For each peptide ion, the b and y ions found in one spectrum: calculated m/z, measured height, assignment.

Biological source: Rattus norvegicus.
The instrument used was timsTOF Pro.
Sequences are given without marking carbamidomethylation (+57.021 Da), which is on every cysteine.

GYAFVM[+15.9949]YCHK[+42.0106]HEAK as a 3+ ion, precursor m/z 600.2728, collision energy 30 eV
MZ:680.810; intensity:1.00; label:y10^2
MZ:789.863; intensity:0.68; label:y12^2
MZ:654.357; intensity:0.64; label:y5
MZ:221.092; intensity:0.60; label:b2
MZ:754.345; intensity:0.49; label:y11^2
MZ:631.276; intensity:0.47; label:y9^2
MZ:538.266; intensity:0.36; label:b5
MZ:573.231; intensity:0.36; label:b9^2
MZ:1114.510; intensity:0.33; label:y8
MZ:726.813; intensity:0.31; label:b11^2
MZ:218.150; intensity:0.31; label:y2
MZ:557.759; intensity:0.29; label:y8^2
MZ:347.193; intensity:0.28; label:y3
MZ:951.447; intensity:0.27; label:y7
MZ:791.416; intensity:0.22; label:y6
MZ:1261.545; intensity:0.22; label:y9
MZ:484.251; intensity:0.21; label:y4

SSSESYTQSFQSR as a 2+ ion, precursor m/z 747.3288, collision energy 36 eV
MZ:853.416; intensity:1.00; label:y7
MZ:262.151; intensity:0.76; label:y2
MZ:478.178; intensity:0.69; label:b5
MZ:537.278; intensity:0.60; label:y4
MZ:390.210; intensity:0.49; label:y3
MZ:752.369; intensity:0.49; label:y6
MZ:624.310; intensity:0.48; label:y5
MZ:1232.554; intensity:0.41; label:y10
MZ:641.241; intensity:0.40; label:b6
MZ:262.103; intensity:0.40; label:b3
MZ:1016.480; intensity:0.40; label:y8
MZ:742.289; intensity:0.34; label:b7
MZ:1103.512; intensity:0.31; label:y9
MZ:391.146; intensity:0.23; label:b4
MZ:957.380; intensity:0.13; label:b9
MZ:870.348; intensity:0.12; label:b8

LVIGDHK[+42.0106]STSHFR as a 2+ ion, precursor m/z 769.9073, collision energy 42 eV
MZ:734.358; intensity:1.00; label:y6
MZ:805.457; intensity:0.80; label:b7
MZ:546.278; intensity:0.76; label:y4
MZ:635.351; intensity:0.71; label:b6
MZ:647.326; intensity:0.71; label:y5
MZ:904.464; intensity:0.68; label:y7
MZ:322.187; intensity:0.66; label:y2
MZ:892.489; intensity:0.63; label:b8
MZ:498.292; intensity:0.58; label:b5
MZ:1080.568; intensity:0.53; label:b10
MZ:1041.522; intensity:0.52; label:y8
MZ:1326.655; intensity:0.50; label:y11
MZ:1217.627; intensity:0.48; label:b11
MZ:1213.571; intensity:0.43; label:y10
MZ:1156.549; intensity:0.21; label:y9
MZ:459.246; intensity:0.10; label:y3

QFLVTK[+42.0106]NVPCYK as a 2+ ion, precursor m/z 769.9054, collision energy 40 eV
MZ:567.260; intensity:1.00; label:y4
MZ:589.334; intensity:0.80; label:b5
MZ:470.207; intensity:0.67; label:y3
MZ:780.371; intensity:0.61; label:y6
MZ:389.218; intensity:0.60; label:b3
MZ:950.476; intensity:0.55; label:y7
MZ:276.134; intensity:0.54; label:b2
MZ:873.483; intensity:0.43; label:b7
MZ:1150.593; intensity:0.42; label:y9
MZ:488.287; intensity:0.38; label:b4
MZ:972.551; intensity:0.35; label:b8
MZ:666.328; intensity:0.24; label:y5
MZ:1051.524; intensity:0.17; label:y8
MZ:759.440; intensity:0.10; label:b6
MZ:1263.677; intensity:0.08; label:y10

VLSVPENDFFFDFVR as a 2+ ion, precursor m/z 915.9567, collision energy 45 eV
MZ:683.351; intensity:1.00; label:y5
MZ:399.260; intensity:0.96; label:b4
MZ:300.192; intensity:0.95; label:b3
MZ:421.256; intensity:0.91; label:y3
MZ:830.420; intensity:0.58; label:y6
MZ:1206.558; intensity:0.49; label:y9
MZ:977.488; intensity:0.32; label:y7
MZ:1432.653; intensity:0.32; label:y11

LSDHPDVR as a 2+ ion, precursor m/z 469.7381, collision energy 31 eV
MZ:486.267; intensity:1.00; label:y4
MZ:274.187; intensity:0.36; label:y2
MZ:623.326; intensity:0.35; label:y5
MZ:825.385; intensity:0.24; label:y7
MZ:665.289; intensity:0.19; label:b6
MZ:389.214; intensity:0.17; label:y3
MZ:738.353; intensity:0.09; label:y6
MZ:550.262; intensity:0.07; label:b5
MZ:453.209; intensity:0.07; label:b4
MZ:764.357; intensity:0.04; label:b7

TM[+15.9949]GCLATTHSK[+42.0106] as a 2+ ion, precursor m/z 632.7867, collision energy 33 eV
MZ:615.310; intensity:1.00; label:y5
MZ:751.311; intensity:0.76; label:b7
MZ:686.347; intensity:0.60; label:y6
MZ:959.461; intensity:0.53; label:y8
MZ:249.090; intensity:0.44; label:b2
MZ:276.155; intensity:0.43; label:y2
MZ:413.214; intensity:0.40; label:y3
MZ:306.112; intensity:0.38; label:b3
MZ:799.431; intensity:0.34; label:y7
MZ:579.227; intensity:0.33; label:b5
MZ:514.262; intensity:0.24; label:y4
MZ:1016.483; intensity:0.13; label:y9

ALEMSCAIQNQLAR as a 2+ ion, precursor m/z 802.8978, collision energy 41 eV
MZ:763.311; intensity:1.00; label:b7
MZ:601.342; intensity:0.91; label:y5
MZ:314.171; intensity:0.84; label:b3
MZ:246.156; intensity:0.68; label:y2
MZ:842.484; intensity:0.63; label:y7
MZ:487.299; intensity:0.62; label:y4
MZ:876.395; intensity:0.54; label:b8
MZ:913.521; intensity:0.49; label:y8
MZ:1246.555; intensity:0.42; label:b11
MZ:359.240; intensity:0.42; label:y3
MZ:445.212; intensity:0.42; label:b4
MZ:1160.584; intensity:0.31; label:y10
MZ:532.244; intensity:0.21; label:b5
MZ:1073.552; intensity:0.18; label:y9
MZ:729.400; intensity:0.09; label:y6

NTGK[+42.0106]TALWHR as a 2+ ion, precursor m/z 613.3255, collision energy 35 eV
MZ:498.257; intensity:1.00; label:y3
MZ:273.119; intensity:0.84; label:b3
MZ:443.225; intensity:0.77; label:b4
MZ:615.310; intensity:0.76; label:b6
MZ:611.341; intensity:0.74; label:y4
MZ:783.426; intensity:0.66; label:y6
MZ:312.178; intensity:0.63; label:y2
MZ:1010.553; intensity:0.58; label:y8
MZ:544.273; intensity:0.54; label:b5
MZ:953.532; intensity:0.30; label:y7
MZ:914.473; intensity:0.27; label:b8
MZ:728.394; intensity:0.23; label:b7
MZ:682.378; intensity:0.16; label:y5
MZ:1111.601; intensity:0.07; label:y9

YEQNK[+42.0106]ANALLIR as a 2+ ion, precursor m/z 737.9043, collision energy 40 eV
MZ:514.371; intensity:1.00; label:y4
MZ:770.488; intensity:0.78; label:y7
MZ:293.113; intensity:0.76; label:b2
MZ:401.287; intensity:0.72; label:y3
MZ:535.215; intensity:0.65; label:b4
MZ:699.451; intensity:0.53; label:y6
MZ:288.203; intensity:0.48; label:y2
MZ:1300.690; intensity:0.45; label:b11
MZ:776.357; intensity:0.43; label:b6
MZ:705.320; intensity:0.43; label:b5
MZ:421.172; intensity:0.34; label:b3
MZ:585.408; intensity:0.34; label:y5
MZ:1182.695; intensity:0.33; label:y10
MZ:940.594; intensity:0.33; label:y8
MZ:1054.637; intensity:0.07; label:y9

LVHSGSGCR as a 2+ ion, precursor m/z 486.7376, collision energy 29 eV
MZ:623.257; intensity:1.00; label:y6
MZ:536.225; intensity:0.65; label:y5
MZ:760.315; intensity:0.45; label:y7
MZ:437.251; intensity:0.31; label:b4
MZ:859.384; intensity:0.28; label:y8
MZ:392.171; intensity:0.26; label:y3
MZ:350.219; intensity:0.25; label:b3
MZ:479.203; intensity:0.24; label:y4